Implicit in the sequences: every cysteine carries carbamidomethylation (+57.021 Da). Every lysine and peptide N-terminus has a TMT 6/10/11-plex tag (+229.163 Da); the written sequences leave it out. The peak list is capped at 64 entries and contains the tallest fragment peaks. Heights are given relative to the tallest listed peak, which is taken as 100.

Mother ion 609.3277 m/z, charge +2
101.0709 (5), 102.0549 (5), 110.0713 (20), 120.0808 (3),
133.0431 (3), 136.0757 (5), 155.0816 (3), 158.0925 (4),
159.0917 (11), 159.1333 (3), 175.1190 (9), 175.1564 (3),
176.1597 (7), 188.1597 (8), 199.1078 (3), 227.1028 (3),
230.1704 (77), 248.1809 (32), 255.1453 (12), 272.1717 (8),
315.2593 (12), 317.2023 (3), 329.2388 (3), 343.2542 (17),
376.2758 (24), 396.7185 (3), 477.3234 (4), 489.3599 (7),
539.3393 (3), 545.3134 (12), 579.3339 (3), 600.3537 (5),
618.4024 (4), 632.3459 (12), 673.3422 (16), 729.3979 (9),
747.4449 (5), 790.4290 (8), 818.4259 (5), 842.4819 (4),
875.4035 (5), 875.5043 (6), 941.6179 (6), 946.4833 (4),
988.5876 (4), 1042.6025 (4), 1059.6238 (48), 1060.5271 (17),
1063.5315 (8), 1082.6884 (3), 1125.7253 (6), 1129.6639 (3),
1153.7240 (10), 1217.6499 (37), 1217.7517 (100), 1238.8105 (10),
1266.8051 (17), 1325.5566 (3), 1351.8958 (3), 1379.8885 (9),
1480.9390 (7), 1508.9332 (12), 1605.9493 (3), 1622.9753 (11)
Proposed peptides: {"LSDSWQPR": "99%"}
Calculated monoisotopic mass: 1216.6403 Da
Precursor mass error: +0.4 ppm
Bond coverage: 6 of 7
Taxon: Homo sapiens
Measured neutral mass: 1216.641 Da
Assignments: 101.07 [immonium Q], 158.09 [y1-NH3], 159.09 [immonium W], 175.12 [y1], 230.17 [tag ion], 255.15 [y2-NH3], 272.17 [y2], 315.26 [a1], 343.25 [b1], 545.31 [b3], 632.35 [b4], 673.34 [y5], 790.43 [a5], 818.43 [b5], 875.40 [y7], 946.48 [b6], 1217.65 [p]

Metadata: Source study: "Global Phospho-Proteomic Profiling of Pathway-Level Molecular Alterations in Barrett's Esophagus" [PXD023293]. Species: Homo sapiens. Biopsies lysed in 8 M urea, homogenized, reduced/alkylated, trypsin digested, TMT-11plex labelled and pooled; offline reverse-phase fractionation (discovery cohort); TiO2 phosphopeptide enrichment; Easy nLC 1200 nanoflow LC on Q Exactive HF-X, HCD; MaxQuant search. Digestion enzyme: trypsin. Acquired on Q Exactive HF-X. The peak lists were processed by MaxQuant, which moves fragments of known charge to their 1+ m/z.